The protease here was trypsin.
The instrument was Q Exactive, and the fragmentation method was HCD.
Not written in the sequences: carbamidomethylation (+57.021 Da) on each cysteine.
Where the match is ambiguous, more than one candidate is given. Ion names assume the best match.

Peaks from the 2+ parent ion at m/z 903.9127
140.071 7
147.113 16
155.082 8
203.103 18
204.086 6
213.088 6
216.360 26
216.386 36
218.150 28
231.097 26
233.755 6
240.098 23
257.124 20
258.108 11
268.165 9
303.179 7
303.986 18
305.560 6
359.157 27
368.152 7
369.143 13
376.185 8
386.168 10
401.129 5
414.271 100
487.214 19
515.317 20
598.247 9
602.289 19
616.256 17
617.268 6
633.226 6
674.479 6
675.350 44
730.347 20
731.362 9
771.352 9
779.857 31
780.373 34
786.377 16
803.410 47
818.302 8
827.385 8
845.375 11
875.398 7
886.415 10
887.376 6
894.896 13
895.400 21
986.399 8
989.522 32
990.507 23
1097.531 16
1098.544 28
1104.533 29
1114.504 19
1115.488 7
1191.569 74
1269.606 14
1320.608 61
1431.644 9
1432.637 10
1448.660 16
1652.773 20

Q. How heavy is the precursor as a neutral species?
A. 1805.811 Da, the result of (m/z minus 1.00728) times 2.

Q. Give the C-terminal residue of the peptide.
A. K (lysine).

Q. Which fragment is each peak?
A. {"y4": 414.271, "y11": 1191.569, "y12": 1320.608, "y7": 803.410, "y6": 675.350, "y14-H2O^2": 779.857, "y10": 1104.533, "y2": 218.150, "b3": 359.157, "b2": 231.097, "internal EQ-H2O": 240.098, "parent-NH3^2": 895.400, "y5": 515.317, "internal QQ": 257.124, "b4": 487.214, "a2": 203.103, "b5": 616.256, "y13": 1448.660, "y7-NH3": 786.377, "y1": 147.113, "parent-H2O^2": 894.896, "internal EQ": 258.108, "internal EQQ": 386.168, "y13-NH3 isotope": 1432.637, "y13-NH3": 1431.644, "b5-H2O": 598.247, "internal PVA": 268.165, "b9-H2O": 986.399, "b2-H2O": 213.088}

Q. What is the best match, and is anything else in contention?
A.
  TEQQESDSVQCTPVAK	confident

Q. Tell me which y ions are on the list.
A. y1, y2, y4, y5, y6, y7, y10, y11, y12 and y13.

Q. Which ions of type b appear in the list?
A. b2, b3, b4 and b5.

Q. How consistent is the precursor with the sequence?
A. Theoretical m/z 903.9124; mass error +0.4 ppm.

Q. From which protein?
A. Nucleus accumbens associated 1 (NACC1, A0A3Q1LRL0), residues 258 to 273.